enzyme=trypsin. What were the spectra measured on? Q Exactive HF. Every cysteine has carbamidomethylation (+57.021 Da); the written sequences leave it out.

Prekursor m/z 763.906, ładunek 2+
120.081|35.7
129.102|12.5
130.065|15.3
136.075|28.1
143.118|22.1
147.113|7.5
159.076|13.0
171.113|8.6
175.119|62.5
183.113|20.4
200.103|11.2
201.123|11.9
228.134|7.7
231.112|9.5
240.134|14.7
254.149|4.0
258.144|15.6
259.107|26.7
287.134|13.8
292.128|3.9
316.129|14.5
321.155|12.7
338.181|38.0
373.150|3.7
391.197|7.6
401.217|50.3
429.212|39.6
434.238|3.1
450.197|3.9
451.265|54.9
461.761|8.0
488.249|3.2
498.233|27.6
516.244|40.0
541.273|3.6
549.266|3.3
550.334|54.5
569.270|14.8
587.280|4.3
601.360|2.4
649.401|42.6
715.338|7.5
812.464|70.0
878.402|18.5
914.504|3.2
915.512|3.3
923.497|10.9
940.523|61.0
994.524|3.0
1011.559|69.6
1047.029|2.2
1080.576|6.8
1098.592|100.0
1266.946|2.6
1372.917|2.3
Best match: [-17.0265]-QFGLSAQYVVLYR 0.99
PTMs: cyclisation to pyroglutamate on the N-terminus
Formula: C73H107N17O19
Backbone bonds with an ion: 11 of 12
Order taken from the database: Q1-F2
Labelled peaks: imm. F 120.08, imm. Y 136.08, int. GL-28 143.12, int. SA 159.08, int. GL 171.11, y_1 175.12, int. LS-18 183.11, int. AQ 200.10, int. LS 201.12, a_2 231.11, int. GLS-18 240.13, int. GLS 258.14, b_2 259.11, int. SAQ 287.13, int. QY 292.13, b_3 316.13, y_2-17 321.16, y_2 338.18, int. QYV 391.20, a_4 401.22, b_4 429.21, y_3-17 434.24, int. SAQY 450.20, y_3 451.27, a_5 488.25, b_5-18 498.23, b_5 516.24, y_4 550.33, b_6-18 569.27, b_6 587.28, y_5 649.40, b_7 715.34, y_6 812.46, b_8 878.40, y_7-17 923.50, y_7 940.52, y_8-17 994.52, y_8 1011.56, y_9-18 1080.58, y_9 1098.59